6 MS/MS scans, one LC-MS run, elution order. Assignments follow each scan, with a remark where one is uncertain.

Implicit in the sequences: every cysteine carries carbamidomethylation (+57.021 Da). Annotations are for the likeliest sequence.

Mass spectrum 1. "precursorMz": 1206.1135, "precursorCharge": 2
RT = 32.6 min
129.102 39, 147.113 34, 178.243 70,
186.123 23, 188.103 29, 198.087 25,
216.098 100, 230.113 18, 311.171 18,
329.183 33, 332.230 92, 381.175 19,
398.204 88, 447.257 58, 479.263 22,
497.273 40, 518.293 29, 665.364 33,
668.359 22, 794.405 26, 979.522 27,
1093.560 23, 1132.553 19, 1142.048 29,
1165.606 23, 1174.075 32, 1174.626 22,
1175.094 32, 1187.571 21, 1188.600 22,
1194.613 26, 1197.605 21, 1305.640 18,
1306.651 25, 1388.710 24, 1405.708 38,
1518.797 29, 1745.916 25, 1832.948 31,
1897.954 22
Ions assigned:
147.11	y(1)
332.23	y(3)
447.26	y(4)
518.29	y(5)
665.36	y(6)
794.41	y(7)
979.52	y(9)
1093.56	y(10)
1194.61	y(11)
216.10	b(2)
329.18	b(3)
129.10	y(1)-H2O
1305.64	y(12)-NH3
1405.71	y(13)-CH4SO
1518.80	y(14)-CH4SO
1745.92	y(17)-CH4SO
1832.95	y(18)-CH4SO
198.09	b(2)-H2O
311.17	b(3)-H2O
398.20	b(4)-H2O
497.27	b(5)-H2O
188.10	a(2)
1197.61	precursor-NH3^2+
186.12	internal GK
230.11	internal QT
1306.65	y(12)-NH3 isotope
First choice: NTLSVSGGLLM(ox)QTNGKEFAN(deam)GKK (very high)
Calculated mass: 2410.2162 Da | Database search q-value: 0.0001 | Order taken from the database: N1-T2, S4-Q12, G15-K16, G21-K22

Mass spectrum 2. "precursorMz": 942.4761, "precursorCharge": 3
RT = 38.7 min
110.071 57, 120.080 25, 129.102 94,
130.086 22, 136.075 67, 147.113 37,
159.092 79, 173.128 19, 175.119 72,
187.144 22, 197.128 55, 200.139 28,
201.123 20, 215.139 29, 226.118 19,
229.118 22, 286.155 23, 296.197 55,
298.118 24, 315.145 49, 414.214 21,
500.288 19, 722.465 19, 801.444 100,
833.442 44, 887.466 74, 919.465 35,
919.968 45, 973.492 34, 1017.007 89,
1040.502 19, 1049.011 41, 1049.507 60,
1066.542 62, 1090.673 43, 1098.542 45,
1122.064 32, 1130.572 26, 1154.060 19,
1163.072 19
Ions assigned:
175.12	y(1)
833.44	y(15)^2+
919.47	y(17)^2+
1049.01	y(20)^2+
1098.54	y(21)^2+
215.14	b(2)
500.29	b(4)
1066.54	y(8)-NH3
801.44	y(15)-CH4SO^2+
887.47	y(17)-CH4SO^2+
1017.01	y(20)-CH4SO^2+
1040.50	y(20)-NH3^2+
1154.06	y(22)-NH3^2+
197.13	b(2)-H2O
296.20	b(3)-H2O
187.14	a(2)
173.13	internal TV-CO
201.12	internal TV
286.16	internal VW
315.15	internal WQ
414.21	internal VWQ
110.07	immonium H
120.08	immonium F
159.09	immonium W
919.97	y(17)^2+ isotope
1049.51	y(20)^2+ isotope
First choice: LTVWQVSGDGDGLAIGGNHFIHAM(ox)RR selected as M+2 (moderate); LTVWQVSGDGDGLAIGGNH(ox)FIHAMRR selected as M+2 (very low); LTVWQVSGDGDGLAIGGNHFIH(ox)AMRR selected as M+2 (very low)
The fragments leave the site open.

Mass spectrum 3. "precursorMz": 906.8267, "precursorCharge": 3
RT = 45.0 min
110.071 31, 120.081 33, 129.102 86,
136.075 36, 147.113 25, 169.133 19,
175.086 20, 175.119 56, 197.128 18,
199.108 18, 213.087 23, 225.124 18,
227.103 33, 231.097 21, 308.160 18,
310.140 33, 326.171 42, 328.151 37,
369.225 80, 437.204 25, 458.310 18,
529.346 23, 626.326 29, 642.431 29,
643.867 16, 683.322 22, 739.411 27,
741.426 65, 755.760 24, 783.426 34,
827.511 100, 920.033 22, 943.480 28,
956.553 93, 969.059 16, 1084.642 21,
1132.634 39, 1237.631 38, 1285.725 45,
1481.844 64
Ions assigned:
175.12	y(1)
458.31	y(4)
529.35	y(5)
642.43	y(6)
827.51	y(8)
956.55	y(9)
1084.64	y(10)
1285.73	y(12)
1481.84	y(14)
741.43	y(14)^2+
969.06	y(18)^2+
1132.63	y(21)^2+
225.12	b(2)
326.17	b(3)
1237.63	b(11)
308.16	b(3)-H2O
437.20	b(4)-H2O
197.13	a(2)
199.11	internal EP-CO
213.09	internal DP
227.10	internal EP
231.10	internal TE
310.14	internal TEP-H2O
328.15	internal TEP
First choice: (pyro)-ELTEPETVKLDPVSNKEGQLAAIVR (moderate)

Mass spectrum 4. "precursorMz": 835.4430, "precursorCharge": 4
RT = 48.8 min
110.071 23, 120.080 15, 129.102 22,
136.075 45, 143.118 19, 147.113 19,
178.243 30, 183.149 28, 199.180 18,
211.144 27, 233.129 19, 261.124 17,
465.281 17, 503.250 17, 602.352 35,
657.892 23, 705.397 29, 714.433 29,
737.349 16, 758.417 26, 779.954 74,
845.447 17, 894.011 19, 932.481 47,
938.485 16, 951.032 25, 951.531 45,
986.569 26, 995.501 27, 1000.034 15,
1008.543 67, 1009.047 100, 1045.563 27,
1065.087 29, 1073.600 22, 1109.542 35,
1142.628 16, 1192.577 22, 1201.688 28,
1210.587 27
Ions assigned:
147.11	y(1)
845.45	b(14)^2+
951.53	b(16)^2+
1008.54	b(17)^2+
1065.09	b(18)^2+
129.10	y(1)-H2O
1000.03	b(17)-NH3^2+
199.18	a(2)
136.08	immonium Y
1009.05	b(17)^2+ isotope
First choice: ILIETRDQTETYLIVLNIYDDGSANINLK selected as M+1 (very low); ILIETRDQTETYLIVLNIYDDGSAN(deam)INLK (very low); ILIETRDQTETYLIVLNIYDDGSANIN(deam)LK (very low)

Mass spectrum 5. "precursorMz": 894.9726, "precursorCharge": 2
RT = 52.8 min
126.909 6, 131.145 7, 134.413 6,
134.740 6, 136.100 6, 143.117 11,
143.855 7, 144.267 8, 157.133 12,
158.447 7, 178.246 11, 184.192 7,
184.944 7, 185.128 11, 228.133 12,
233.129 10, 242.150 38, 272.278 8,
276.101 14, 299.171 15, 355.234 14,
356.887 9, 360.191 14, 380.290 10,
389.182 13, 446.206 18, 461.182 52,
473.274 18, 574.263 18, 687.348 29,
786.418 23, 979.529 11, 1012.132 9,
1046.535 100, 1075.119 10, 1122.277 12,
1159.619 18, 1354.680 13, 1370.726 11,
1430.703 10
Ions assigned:
461.18	y(4)
574.26	y(5)
687.35	y(6)
786.42	y(7)
1046.54	y(9)
1159.62	y(10)
185.13	b(2)
242.15	b(3)
355.23	b(4)
157.13	a(2)
276.10	internal QM(ox)
299.17	internal GIQ
360.19	internal PYV
389.18	internal IQM(ox)
446.21	internal GIQM(ox)
473.27	internal IPYV
First choice: ALGIQM(ox)IPYVLICD(-h2o)GK (high)
Calculated mass: 1787.9314 Da | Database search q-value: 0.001 | Order taken from the database: A1-L2, Q5-M6, P8-Y9, C13-K16

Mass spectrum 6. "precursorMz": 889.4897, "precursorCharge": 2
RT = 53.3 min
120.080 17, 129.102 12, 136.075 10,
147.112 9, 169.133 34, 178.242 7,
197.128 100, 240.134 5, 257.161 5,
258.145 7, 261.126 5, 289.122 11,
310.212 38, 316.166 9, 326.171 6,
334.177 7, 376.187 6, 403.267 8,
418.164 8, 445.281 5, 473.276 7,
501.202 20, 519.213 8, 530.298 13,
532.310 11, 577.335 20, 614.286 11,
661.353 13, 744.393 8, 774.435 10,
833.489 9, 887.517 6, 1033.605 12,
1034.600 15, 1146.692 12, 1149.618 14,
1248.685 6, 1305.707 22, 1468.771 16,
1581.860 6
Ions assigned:
147.11	y(1)
403.27	y(3)
532.31	y(4)
661.35	y(5)
774.44	y(6)
887.52	y(7)
1149.62	y(9)
1248.69	y(10)
1305.71	y(11)
1468.77	y(12)
1581.86	y(13)
197.13	b(2)
310.21	b(3)
473.28	b(4)
530.30	b(5)
744.39	b(7)
129.10	y(1)-H2O
257.16	y(2)-H2O
258.15	y(2)-NH3
169.13	a(2)
445.28	a(4)
334.18	internal LYG
376.19	internal DFL
120.08	immonium F
136.08	immonium Y
First choice: (+26)-VALYGVDFLIEEKQK (high)
Calculated mass: 1776.9662 Da | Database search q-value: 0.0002 | Order taken from the database: V1-A2, K13-Q14

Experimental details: The sample derives from Prevotella intermedia ATCC 25611 = DSM 20706. Digestion: trypsin. Run on Orbitrap Fusion Lumos.